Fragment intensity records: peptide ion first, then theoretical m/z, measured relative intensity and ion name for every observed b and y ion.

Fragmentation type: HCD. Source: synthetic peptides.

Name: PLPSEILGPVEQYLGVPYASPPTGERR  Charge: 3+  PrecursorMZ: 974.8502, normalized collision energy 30
peak 175.119 4 [y1] / peak 211.144 26 [b2] / peak 308.197 1 [b3] / peak 331.220 5 [y2] / peak 395.229 2 [b4] /
peak 406.722 4 [y7(2+)] / peak 450.238 2 [y8(2+)] / peak 460.263 1 [y3] / peak 485.757 1 [y9(2+)] / peak 524.271 8 [b5] /
peak 615.815 15 [y11(2+)] / peak 637.356 8 [b6] / peak 693.860 3 [y13(2+)] / peak 715.385 1 [y6] / peak 750.440 6 [b7] /
peak 807.461 2 [b8] / peak 812.437 2 [y7] / peak 831.934 2 [y15(2+)] / peak 895.963 6 [y16(2+)] / peak 899.469 3 [y8] /
peak 960.484 4 [y17(2+)] / peak 970.506 1 [y9] / peak 1010.018 1 [y18(2+)] / peak 1058.545 38 [y19(2+)] / peak 1087.055 100 [y20(2+)] /
peak 1143.598 54 [y21(2+)] / peak 1200.140 19 [y22(2+)] / peak 1230.623 2 [y11] / peak 1264.661 10 [y23(2+)] / peak 1308.177 15 [y24(2+)] /
peak 1356.703 60 [y25(2+)] / peak 1413.245 1 [y26(2+)]

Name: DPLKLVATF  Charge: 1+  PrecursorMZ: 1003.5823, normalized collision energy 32
peak 213.087 16 [b2] / peak 326.171 47 [b3] / peak 454.266 41 [b4] / peak 567.350 100 [b5] / peak 666.419 69 [b6] /
peak 678.419 14 [y6] / peak 737.456 33 [b7] / peak 838.503 12 [b8] / peak 888.555 11 [y8]

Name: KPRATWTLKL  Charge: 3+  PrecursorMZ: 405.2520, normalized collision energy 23
peak 132.102 18 [y1] / peak 260.197 8 [y2] / peak 277.674 1 [b5(2+)] / peak 330.708 1 [y5(2+)] / peak 370.714 3 [b6(2+)] /
peak 373.281 2 [y3] / peak 421.238 6 [b7(2+)] / peak 474.329 6 [y4] / peak 477.780 16 [b8(2+)] / peak 494.801 1 [y8(2+)] /
peak 541.827 12 [b9(2+)] / peak 543.327 100 [y9(2+)] / peak 660.408 1 [y5] / peak 740.420 2 [b6] / peak 841.468 2 [b7] /
peak 954.552 10 [b8]

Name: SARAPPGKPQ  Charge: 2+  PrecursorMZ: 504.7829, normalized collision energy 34
peak 147.076 16 [y1] / peak 244.129 100 [y2] / peak 315.178 5 [b3] / peak 386.215 5 [b4] / peak 431.748 7 [b9(2+)] /
peak 637.342 8 [b7] / peak 765.437 81 [b8]

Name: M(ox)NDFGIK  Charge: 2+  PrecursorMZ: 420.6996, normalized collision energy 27
peak 147.113 100 [y1] / peak 260.197 19 [y2] / peak 262.086 16 [b2] / peak 317.218 63 [y3] / peak 377.113 13 [b3] /
peak 464.287 68 [y4] / peak 579.314 51 [y5] / peak 581.202 7 [b5] / peak 693.357 52 [y6]

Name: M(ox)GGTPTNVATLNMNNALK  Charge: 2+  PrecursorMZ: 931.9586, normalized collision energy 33
peak 147.113 11 [y1] / peak 205.064 46 [b2] / peak 260.197 10 [y2] / peak 262.086 17 [b3] / peak 363.133 28 [b4] /
peak 445.277 14 [y4] / peak 559.320 19 [y5] / peak 561.234 4 [b6] / peak 690.360 18 [y6] / peak 750.896 13 [y14(2+)] /
peak 774.345 4 [b8] / peak 804.403 45 [y7] / peak 917.487 29 [y8] / peak 1018.535 52 [y9] / peak 1089.572 100 [y10] /
peak 1188.641 29 [y11] / peak 1302.683 21 [y12] / peak 1403.731 5 [y13] / peak 1500.784 51 [y14]

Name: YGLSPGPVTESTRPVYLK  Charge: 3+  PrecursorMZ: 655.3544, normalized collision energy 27
peak 147.113 2 [y1] / peak 221.092 14 [b2] / peak 260.197 2 [y2] / peak 334.176 9 [b3] / peak 421.208 11 [b4] /
peak 423.260 1 [y3] / peak 482.285 1 [y8(2+)] / peak 518.261 1 [b5] / peak 546.806 1 [y9(2+)] / peak 575.282 1 [b6] /
peak 597.330 1 [y10(2+)] / peak 619.381 1 [y5] / peak 646.864 1 [y11(2+)] / peak 695.390 8 [y12(2+)] / peak 723.901 12 [y13(2+)] /
peak 771.402 1 [b15(2+)] / peak 771.404 1 [b8] / peak 772.428 100 [y14(2+)] / peak 775.482 1 [y6] / peak 815.944 35 [y15(2+)] /
peak 852.933 1 [b16(2+)] / peak 872.486 4 [y16(2+)] / peak 900.996 9 [y17(2+)] / peak 909.475 1 [b17(2+)] / peak 963.562 1 [y8] /
peak 1092.605 1 [y9] / peak 1193.652 2 [y10] / peak 1292.721 1 [y11] / peak 1389.774 1 [y12] / peak 1446.795 1 [y13]

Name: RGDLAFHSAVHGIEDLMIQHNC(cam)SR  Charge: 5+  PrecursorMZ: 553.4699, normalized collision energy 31
peak 175.119 38 [y1] / peak 225.099 7 [y5(3+)] / peak 329.157 43 [b3] / peak 337.145 37 [y5(2+)] / peak 397.872 54 [b11(3+)] /
peak 399.206 36 [b7(2+)] / peak 416.879 88 [b12(3+)] / peak 422.182 26 [y3] / peak 442.241 21 [b4] / peak 442.722 20 [b8(2+)] /
peak 454.574 13 [b13(3+)] / peak 457.717 25 [y7(2+)] / peak 478.241 44 [b9(2+)] / peak 497.588 30 [b14(3+)] / peak 513.278 79 [b5] /
peak 523.237 33 [y8(2+)] / peak 527.775 61 [b10(2+)] / peak 535.930 100 [b15(3+)] / peak 570.600 22 [y14(3+)] / peak 573.625 28 [b16(3+)] /
peak 579.779 27 [y9(2+)] / peak 596.305 32 [b11(2+)] / peak 617.305 13 [b17(3+)] / peak 624.815 50 [b12(2+)] / peak 637.292 32 [y10(2+)] /
peak 656.312 45 [y17(3+)] / peak 660.346 69 [b6] / peak 673.283 84 [y5] / peak 701.814 71 [y11(2+)] / peak 701.999 20 [y18(3+)] /
peak 758.356 18 [y12(2+)] / peak 786.867 40 [y13(2+)] / peak 801.342 45 [y6] / peak 803.392 54 [b15(2+)] / peak 859.934 34 [b16(2+)] /
peak 914.426 15 [y7] / peak 925.454 18 [b17(2+)]

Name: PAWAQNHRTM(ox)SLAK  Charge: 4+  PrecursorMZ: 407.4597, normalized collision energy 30
peak 147.113 100 [y1] / peak 169.097 29 [b2] / peak 218.150 24 [y2] / peak 320.508 11 [y8(3+)] / peak 321.163 6 [b8(3+)] /
peak 355.176 15 [b3] / peak 403.858 6 [b10(3+)] / peak 411.729 7 [y7(2+)] / peak 424.887 8 [y11(3+)] / peak 426.214 16 [b4] /
peak 432.868 14 [b11(3+)] / peak 480.258 20 [y8(2+)] / peak 481.241 31 [b8(2+)] / peak 486.914 17 [y12(3+)] / peak 510.593 20 [y13(3+)] /
peak 537.280 20 [y9(2+)] / peak 601.309 18 [y10(2+)] / peak 636.828 77 [y11(2+)] / peak 648.799 31 [b11(2+)] / peak 668.315 42 [b6] /
peak 729.867 11 [y12(2+)]

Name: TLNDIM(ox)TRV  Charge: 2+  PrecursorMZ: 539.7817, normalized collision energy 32
peak 118.086 2 [y1] / peak 215.139 29 [b2] / peak 274.187 3 [y2] / peak 329.182 2 [b3] / peak 375.235 9 [y3] /
peak 432.716 2 [y7(2+)] / peak 444.209 5 [b4] / peak 481.242 1 [b8(2+)] / peak 522.270 27 [y4] / peak 635.354 22 [y5] /
peak 750.381 26 [y6] / peak 864.424 100 [y7] / peak 977.508 2 [y8]